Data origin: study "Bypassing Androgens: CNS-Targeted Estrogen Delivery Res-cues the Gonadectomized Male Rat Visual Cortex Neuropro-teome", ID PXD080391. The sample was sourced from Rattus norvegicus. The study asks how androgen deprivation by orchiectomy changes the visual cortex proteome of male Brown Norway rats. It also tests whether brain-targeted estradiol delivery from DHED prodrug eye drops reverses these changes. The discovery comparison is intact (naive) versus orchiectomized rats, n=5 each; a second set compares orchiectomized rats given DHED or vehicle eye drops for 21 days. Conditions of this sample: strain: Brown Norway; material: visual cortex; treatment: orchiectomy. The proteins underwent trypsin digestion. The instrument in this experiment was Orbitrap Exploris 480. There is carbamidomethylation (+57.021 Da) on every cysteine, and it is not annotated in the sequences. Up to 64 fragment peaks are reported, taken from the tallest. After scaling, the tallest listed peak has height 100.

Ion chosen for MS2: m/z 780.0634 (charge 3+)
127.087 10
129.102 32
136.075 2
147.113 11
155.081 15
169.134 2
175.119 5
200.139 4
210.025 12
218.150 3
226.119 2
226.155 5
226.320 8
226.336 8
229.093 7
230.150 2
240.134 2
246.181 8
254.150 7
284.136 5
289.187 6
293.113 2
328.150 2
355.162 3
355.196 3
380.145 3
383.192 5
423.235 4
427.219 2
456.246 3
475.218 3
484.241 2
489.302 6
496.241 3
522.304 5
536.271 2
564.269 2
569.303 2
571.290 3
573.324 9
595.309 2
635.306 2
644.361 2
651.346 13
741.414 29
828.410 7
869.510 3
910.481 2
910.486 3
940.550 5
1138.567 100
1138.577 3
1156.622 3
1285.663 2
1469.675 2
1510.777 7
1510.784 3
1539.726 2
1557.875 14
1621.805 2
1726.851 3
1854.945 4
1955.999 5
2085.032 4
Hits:
1. GPVETKSEPQESEAKPAPTEVK | almost certain
Chemical formula: C100H164N26O38 | Mass error: -0.7 ppm | Intensity explained: 46% | Backbone bonds with an ion: 16 of 21 | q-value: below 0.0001 | Protein match: Neural cell adhesion molecule 1 (Ncam1, P13596) | Species: Rattus norvegicus | Neutral mass: 2337.168 Da
Interpreted peaks:
- y1, 147.11
- y2, 246.18
- y5, 573.32
- y6, 644.36
- y7, 741.41
- y8, 869.51
- y9, 940.55
- y11, 1156.62
- y12, 1285.66
- y14, 1510.78
- y16, 1726.85
- y17, 1854.95
- y18, 1956.00
- y19, 2085.03
- b2, 155.08
- b3, 254.15
- b4, 383.19
- b5, 484.24
- b8, 828.41
- b12(2+), 635.31
- b14, 1469.68
- y1-H2O, 129.10
- y15-H2O, 1621.81
- b6-NH3, 595.31
- a2, 127.09
- a3, 226.16
- a4, 355.20
- a5, 456.25
- internal PTE, 328.15
- internal EPQ, 355.16
- internal PVET, 427.22
- internal PAPTE, 496.24